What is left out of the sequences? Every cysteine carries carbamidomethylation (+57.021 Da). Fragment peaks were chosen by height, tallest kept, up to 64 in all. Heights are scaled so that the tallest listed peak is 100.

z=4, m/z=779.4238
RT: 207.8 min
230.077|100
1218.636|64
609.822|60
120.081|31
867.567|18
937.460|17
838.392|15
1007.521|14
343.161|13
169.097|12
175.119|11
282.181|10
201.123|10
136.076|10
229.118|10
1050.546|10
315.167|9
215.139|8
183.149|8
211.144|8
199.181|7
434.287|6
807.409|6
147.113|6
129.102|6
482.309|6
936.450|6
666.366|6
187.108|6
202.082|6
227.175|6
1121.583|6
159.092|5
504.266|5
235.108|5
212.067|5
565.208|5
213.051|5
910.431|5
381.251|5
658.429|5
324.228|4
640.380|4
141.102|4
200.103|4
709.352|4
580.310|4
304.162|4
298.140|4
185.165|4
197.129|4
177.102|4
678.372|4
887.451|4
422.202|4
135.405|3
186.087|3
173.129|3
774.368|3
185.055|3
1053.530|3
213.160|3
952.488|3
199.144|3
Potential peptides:
1) LLESKEELDSLM(ox)TDETIANVPILILGNK, weak
Neutral mass: 3113.666 Da
Matched peaks:
129.102,y1-H2O
147.113,y1
199.181,a2
227.175,b2
434.287,y8^2+
867.567,y8

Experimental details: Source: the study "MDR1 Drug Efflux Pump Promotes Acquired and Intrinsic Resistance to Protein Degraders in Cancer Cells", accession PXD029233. Species: Homo sapiens. Recorded for this sample: strain: SUM159; material: cancer cells; resistance: MZ1-resistant; extract: total proteome. The enzyme used for digestion was trypsin. Precursors were fragmented using HCD.